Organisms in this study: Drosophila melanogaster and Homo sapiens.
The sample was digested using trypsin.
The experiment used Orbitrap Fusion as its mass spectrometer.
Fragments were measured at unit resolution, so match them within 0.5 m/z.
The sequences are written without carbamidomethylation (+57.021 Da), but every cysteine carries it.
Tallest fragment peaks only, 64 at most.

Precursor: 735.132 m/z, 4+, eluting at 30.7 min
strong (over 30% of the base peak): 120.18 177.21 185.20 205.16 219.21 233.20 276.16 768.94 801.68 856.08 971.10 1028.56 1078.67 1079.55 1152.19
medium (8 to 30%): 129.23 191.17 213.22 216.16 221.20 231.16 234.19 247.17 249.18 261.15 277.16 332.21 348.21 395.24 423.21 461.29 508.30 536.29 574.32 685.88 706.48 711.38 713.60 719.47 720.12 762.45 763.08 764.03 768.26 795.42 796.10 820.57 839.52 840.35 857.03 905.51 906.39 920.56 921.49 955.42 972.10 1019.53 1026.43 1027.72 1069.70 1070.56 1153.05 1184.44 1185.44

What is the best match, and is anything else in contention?
GFAFIVFTNTEAIDKVSAADEHIINSK
Chance of being right: 0.99
Other contenders: none close

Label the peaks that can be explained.
120.18 immonium F | 177.21 a2 | 205.16 b2 | 216.16 y2-18 | 231.16 y4^2+ | 234.19 y2 | 276.16 b3 | 348.21 y3 | 395.24 a4 | 423.21 b4 | 461.29 y4 | 508.30 a5 | 536.29 b5 | 574.32 y5 | 685.88 y19^3+ | 706.48 y13^2+ or b13^2+ | 711.38 y6 | 764.03 y14^2+ or b14^2+ | 801.68 y22^3+ | 820.57 y15^2+ | 840.35 y7 | 856.08 y16^2+ | 920.56 y17^2+ | 955.42 y8 | 971.10 y18^2+ | 1026.43 y9 | 1069.70 y20-18^2+ | 1078.67 y20^2+ | 1152.19 y21^2+

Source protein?
RNA-binding protein squid (sqd, Q08473, Drosophila melanogaster), residues 98 to 124.